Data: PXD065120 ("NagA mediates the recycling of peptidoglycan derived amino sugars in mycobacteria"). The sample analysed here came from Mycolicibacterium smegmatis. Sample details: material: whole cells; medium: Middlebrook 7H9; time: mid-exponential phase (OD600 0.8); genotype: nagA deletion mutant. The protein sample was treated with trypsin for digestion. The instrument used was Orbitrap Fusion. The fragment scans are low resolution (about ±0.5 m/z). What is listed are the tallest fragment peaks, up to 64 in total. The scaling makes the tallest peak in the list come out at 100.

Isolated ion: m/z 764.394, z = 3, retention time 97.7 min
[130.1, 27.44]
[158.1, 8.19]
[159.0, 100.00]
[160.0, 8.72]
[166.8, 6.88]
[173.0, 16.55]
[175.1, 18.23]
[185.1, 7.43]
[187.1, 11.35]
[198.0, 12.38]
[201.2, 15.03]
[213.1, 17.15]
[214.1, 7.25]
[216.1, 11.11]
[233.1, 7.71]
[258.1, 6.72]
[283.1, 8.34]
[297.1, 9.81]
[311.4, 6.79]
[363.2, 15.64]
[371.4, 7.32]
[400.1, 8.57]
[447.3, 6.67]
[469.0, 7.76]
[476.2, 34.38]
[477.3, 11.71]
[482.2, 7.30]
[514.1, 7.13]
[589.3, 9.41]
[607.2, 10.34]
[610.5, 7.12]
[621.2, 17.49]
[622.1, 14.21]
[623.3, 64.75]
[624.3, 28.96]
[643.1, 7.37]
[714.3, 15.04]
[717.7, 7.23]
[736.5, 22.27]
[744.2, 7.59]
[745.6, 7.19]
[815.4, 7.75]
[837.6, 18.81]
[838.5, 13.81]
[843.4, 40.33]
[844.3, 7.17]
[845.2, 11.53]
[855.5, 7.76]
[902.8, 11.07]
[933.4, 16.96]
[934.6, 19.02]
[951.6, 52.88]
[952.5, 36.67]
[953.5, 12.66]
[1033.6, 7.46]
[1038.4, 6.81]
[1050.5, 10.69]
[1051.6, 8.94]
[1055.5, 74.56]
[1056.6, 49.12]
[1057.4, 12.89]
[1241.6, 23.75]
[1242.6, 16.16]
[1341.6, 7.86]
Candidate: TVLRDEEPDWVNTIFLSTR
Confidence: 99%
Modified residues: none
Theoretical neutral mass: 2290.1594 Da
Peak identities: 158.1 is y1-NH3, 159.0 is Imm-W, 173.0 is a2, 175.1 is y1, 201.2 is b2, 258.1 is y2-H2O, 363.2 is y3, 476.2 is y4, 477.3 is y4 13C, 621.2 is b10 2+, 623.3 is y5, 624.3 is y5 13C, 714.3 is b6, 736.5 is y6, 815.4 is a7, 837.6 is y7, 843.4 is b7, 844.3 is b7 13C, 933.4 is y8-H2O, 934.6 is y8-NH3, 951.6 is y8, 952.5 is y8 13C, 1033.6 is y9-NH3, 1038.4 is b9-NH3, 1050.5 is y9, 1051.6 is y9 13C, 1055.5 is b9, 1056.6 is b9 13C, 1241.6 is b10, 1242.6 is b10 13C